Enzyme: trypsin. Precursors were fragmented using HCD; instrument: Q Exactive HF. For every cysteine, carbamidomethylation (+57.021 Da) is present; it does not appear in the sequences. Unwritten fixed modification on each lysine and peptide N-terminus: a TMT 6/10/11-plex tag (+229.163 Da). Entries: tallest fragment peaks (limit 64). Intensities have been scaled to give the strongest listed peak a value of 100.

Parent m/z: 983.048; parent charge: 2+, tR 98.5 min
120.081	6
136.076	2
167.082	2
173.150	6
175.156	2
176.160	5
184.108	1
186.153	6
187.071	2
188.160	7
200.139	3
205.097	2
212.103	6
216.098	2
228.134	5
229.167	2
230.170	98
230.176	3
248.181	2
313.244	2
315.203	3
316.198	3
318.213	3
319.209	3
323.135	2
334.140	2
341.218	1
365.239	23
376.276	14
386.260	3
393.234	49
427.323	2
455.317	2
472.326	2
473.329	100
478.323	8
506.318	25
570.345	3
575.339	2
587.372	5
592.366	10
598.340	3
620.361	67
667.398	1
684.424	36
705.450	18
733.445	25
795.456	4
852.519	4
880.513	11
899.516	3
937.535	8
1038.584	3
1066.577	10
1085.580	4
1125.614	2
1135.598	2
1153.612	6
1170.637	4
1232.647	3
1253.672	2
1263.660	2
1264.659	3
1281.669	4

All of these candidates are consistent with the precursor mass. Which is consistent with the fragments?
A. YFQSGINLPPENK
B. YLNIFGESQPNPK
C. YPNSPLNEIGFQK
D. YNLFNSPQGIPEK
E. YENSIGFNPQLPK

The answer is YLNIFGESQPNPK, option B.

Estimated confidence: 0.99
Labelled peaks:
120.081	imm. F
136.076	imm. Y
184.108	PN-CO internal
187.071	GE internal
200.139	LN-CO internal
205.097	FG internal
212.103	PN internal
216.098	SQ internal
228.134	LN internal
230.170	intact tag
334.140	FGE internal
341.218	LNI internal
365.239	a1
376.276	y1
393.234	b1
455.317	y2-H2O
473.329	y2
478.323	a2
506.318	b2
570.345	y3-NH3
587.372	y3
592.366	a3
620.361	b3
667.398	y4-NH3
684.424	y4
705.450	a4
733.445	b4
795.456	y5-NH3
852.519	a5
880.513	b5
899.516	y6
937.535	b6
1038.584	a7
1066.577	b7
1085.580	y8
1125.614	a8
1135.598	b8-H2O
1153.612	b8
1232.647	y9
1253.672	a9
1263.660	b9-H2O
1264.659	b9-H2O isotope
1281.669	b9